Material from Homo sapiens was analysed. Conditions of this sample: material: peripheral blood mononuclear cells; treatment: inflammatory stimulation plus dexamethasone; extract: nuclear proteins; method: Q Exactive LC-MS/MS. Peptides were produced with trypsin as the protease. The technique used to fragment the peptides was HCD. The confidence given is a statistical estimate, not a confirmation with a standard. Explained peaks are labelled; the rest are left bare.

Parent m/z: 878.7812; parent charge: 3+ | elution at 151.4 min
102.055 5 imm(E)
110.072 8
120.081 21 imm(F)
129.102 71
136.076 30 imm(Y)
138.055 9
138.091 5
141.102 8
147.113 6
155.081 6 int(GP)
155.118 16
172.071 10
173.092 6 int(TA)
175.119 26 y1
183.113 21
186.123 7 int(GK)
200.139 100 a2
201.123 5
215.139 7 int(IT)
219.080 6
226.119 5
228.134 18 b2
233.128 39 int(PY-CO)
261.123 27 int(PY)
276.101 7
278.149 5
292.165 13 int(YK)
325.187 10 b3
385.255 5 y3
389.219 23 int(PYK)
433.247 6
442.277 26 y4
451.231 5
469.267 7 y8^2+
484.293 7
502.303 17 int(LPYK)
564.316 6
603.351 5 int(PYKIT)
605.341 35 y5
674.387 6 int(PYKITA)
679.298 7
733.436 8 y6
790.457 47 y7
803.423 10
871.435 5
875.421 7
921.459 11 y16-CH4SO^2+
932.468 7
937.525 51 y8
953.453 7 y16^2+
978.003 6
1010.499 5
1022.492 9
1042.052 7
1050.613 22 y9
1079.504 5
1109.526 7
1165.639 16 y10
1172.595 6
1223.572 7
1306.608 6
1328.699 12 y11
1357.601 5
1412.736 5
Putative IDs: {"NLPYKITAEEM[Oxidation]YDIFGKYGPIR": 0.99}
Calculated monoisotopic mass: 2633.3200 Da
Matched intensity: 67%
Backbone bonds with an ion: 13 of 21
Protein: Splicing factor 3B subunit 6 (SF3B6, Q9Y3B4)
Species: Homo sapiens
Observed mass: 2633.322 Da